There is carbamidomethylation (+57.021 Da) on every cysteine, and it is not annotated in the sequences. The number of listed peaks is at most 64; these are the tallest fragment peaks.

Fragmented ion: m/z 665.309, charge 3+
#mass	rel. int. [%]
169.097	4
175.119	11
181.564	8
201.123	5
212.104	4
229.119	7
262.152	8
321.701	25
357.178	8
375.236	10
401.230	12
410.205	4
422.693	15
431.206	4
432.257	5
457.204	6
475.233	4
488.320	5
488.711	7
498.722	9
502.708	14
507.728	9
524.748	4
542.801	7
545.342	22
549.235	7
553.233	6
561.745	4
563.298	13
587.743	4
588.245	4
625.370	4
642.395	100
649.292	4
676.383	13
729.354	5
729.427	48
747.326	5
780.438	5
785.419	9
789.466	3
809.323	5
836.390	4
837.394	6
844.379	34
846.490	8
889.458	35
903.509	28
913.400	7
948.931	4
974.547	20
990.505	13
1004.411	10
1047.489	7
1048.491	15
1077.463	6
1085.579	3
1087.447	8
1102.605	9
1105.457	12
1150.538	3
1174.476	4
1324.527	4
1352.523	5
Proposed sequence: PFRPCADCTCSPGLLSR
Conf.: near certain, 99%
PTMs: only the fixed ones
Formula: C82H132N26O26S3
Theoretical neutral mass: 1992.8968 Da
Source protein: Putative Xaa-Pro aminopeptidase FRA1 (FRA1, Q07825)
Position in protein: 34-50
Protein's organism: Saccharomyces cerevisiae
Order not shown by the fragments: F2-R3, P4-A6
Assigned peaks: 175.119 y(1)+, 201.123 internal LS, 262.152 y(2)+, 321.701 y(6)++, 375.236 y(3)+, 401.230 b(3)+, 422.693 b(7)++, 488.320 y(4)+, 502.708 b(8)++, 545.342 y(5)+, 553.233 b(9)++, 625.370 y(6)-NH3+, 642.395 y(6)+, 729.354 b(6)+, 729.427 y(7)+, 844.379 b(7)+, 889.458 y(8)+, 948.931 y(16)++, 990.505 y(9)+, 1004.411 b(8)+, 1077.463 a(9)+, 1087.447 b(9)-H2O+, 1105.457 b(9)+, 1150.538 y(10)+, 1324.527 a(11)+, 1352.523 b(11)+

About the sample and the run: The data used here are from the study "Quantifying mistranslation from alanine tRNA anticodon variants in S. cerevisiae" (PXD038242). Source organism: Saccharomyces cerevisiae. Sample details: material: cells; medium: medium lacking leucine and uracil. Digestion enzyme: trypsin. The mass spectrometer used was Orbitrap Eclipse, with HCD as the fragmentation method.